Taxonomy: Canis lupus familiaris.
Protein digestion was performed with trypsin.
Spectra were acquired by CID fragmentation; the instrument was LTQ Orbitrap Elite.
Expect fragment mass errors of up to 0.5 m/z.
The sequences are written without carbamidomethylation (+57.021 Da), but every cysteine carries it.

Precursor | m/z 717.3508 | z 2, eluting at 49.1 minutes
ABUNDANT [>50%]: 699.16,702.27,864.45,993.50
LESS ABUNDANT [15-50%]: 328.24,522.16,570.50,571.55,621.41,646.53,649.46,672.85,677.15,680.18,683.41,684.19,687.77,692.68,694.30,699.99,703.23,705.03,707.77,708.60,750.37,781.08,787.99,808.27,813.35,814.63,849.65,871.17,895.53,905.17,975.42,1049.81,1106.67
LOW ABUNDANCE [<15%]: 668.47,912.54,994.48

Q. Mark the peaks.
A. 993.50 = y(8); 864.45 = y(7); 708.60 = prec-18^2; 522.16 = y(4); 813.35 = b(7); 621.41 = y(5); 750.37 = y(6); 570.50 = b(5); 1106.67 = y(9); 975.42 = y(8)-18; 895.53 = b(8)-17; 328.24 = b(3); 994.48 = y(8) isotope; 912.54 = b(8)

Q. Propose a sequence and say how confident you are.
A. VDILENEVMDTR, probability 99%

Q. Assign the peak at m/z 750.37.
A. The peak at m/z 750.37 is assigned to y(6), which represents the last 6 residues (EVMDTR), charge 1+.